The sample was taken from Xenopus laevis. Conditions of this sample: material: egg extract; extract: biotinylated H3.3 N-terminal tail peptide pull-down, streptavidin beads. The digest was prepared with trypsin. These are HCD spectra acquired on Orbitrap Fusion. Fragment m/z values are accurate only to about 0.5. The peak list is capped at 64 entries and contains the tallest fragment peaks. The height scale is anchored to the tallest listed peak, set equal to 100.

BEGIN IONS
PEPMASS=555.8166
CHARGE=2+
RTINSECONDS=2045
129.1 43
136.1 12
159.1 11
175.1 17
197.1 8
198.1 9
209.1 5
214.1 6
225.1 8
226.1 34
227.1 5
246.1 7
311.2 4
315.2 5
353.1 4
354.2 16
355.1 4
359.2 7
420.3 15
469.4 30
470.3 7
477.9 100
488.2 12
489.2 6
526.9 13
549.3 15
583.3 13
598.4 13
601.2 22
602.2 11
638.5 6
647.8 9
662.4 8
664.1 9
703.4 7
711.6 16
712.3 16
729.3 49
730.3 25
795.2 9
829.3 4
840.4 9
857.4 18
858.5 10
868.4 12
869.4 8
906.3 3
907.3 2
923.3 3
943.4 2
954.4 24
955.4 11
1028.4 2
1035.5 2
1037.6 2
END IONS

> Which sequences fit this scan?
GVPQQIELAR (almost certain)

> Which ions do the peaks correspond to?
y1 +R 175.1; y2 +A 246.1; y3 +L 359.2; y4 +E 488.2; y5 +I 601.2; y6 +Q 729.3; y7 +Q 857.4; y8 +P 954.4; y8++ 477.9; y5-H2O 583.3; y7-NH3 840.4; y7-H2O++ 420.3; y9-H2O 1035.5; a2 129.1; a3 226.1; a4 354.2; y5 iso1 602.2; y6 iso1 730.3; y7 iso1 858.5; y8 iso1 955.4

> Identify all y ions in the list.
y1, y2, y3, y4, y5, y6, y7 and y8.

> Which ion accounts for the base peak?
The ion observed at m/z 477.9 is y8++. It represents the last 8 residues (PQQIELAR), charge 2+.

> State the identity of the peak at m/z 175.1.
Peak m/z 175.1 -> y1: the last residue (R), charge 1+.

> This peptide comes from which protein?
Far upstream element binding protein 3 S homeolog (fubp3.S, Q6PAA0), residues 410 to 419 (not unique: other genes encoding it, 2).